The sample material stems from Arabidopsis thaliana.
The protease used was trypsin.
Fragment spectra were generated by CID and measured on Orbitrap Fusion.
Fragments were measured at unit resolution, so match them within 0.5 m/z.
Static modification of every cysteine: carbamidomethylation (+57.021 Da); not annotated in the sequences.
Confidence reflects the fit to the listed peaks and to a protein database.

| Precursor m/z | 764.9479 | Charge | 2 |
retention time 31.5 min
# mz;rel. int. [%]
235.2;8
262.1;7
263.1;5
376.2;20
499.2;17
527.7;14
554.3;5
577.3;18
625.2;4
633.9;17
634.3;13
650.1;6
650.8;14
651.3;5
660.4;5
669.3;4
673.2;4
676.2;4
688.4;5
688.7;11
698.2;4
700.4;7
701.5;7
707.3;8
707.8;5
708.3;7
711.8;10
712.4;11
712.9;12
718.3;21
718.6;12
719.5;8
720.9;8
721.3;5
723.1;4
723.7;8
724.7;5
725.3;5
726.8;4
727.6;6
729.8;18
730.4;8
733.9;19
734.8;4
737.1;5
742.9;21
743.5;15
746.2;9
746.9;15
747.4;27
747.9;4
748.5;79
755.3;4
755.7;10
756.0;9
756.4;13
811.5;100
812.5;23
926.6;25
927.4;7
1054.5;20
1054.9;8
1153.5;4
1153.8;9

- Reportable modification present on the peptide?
  No, there is none to report.

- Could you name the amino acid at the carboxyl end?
  Arginine (R).

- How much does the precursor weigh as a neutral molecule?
  (m/z − 1.00728) × 2 = 1527.881 Da.

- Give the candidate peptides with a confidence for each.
  YVLVKDPSKPQVR
Posterior probability: 99%

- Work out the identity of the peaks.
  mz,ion
235.2,a2
376.2,b3
499.2,y4
527.7,y9(2+)
577.3,y10(2+)
633.9,y11(2+)
700.4,b6-H2O
718.3,b6
756.0,precursor-H2O(2+)
811.5,y7
812.5,y7 iso1
926.6,y8
1054.5,y9
1153.8,y10

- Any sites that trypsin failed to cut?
  Count: 1. Location: after K5.

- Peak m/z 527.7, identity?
  The ion y9(2+) gives the peak at m/z 527.7; it corresponds to the last 9 residues (KDPSKPQVR), charge 2+.

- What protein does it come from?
  Eukaryotic translation initiation factor 3 subunit D (TIF3D1, P56820), residues 525 to 537 (shared; other genes: 4).

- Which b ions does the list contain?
  b3 and b6.